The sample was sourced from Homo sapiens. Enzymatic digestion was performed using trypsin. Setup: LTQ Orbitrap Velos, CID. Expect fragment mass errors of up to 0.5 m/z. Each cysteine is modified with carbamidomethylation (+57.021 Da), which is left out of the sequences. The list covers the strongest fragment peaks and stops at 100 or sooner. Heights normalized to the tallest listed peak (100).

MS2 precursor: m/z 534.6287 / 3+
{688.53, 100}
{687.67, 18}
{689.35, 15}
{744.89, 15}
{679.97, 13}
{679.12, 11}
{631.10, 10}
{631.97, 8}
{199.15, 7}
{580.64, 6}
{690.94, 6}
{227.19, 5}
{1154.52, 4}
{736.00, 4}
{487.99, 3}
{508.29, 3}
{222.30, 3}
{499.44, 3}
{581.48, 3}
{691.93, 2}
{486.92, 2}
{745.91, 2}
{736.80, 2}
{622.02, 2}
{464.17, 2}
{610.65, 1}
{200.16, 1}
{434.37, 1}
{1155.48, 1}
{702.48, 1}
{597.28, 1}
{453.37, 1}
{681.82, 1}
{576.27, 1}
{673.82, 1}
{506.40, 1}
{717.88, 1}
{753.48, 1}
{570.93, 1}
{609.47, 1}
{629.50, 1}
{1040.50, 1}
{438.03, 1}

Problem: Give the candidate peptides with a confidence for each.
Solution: LLNTWTNR[Label:13C(6)]YPDAK[Label:2H(4)]
How sure: firm
Close rivals: none

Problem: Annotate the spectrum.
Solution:
- 199.15: a2
- 222.30: y2
- 227.19: b2
- 487.99: y8(2+)
- 580.64: y9(2+)
- 631.10: y10(2+)
- 688.53: y11(2+)
- 690.94: b11(2+)
- 736.00: y12-H2O(2+)
- 744.89: y12(2+)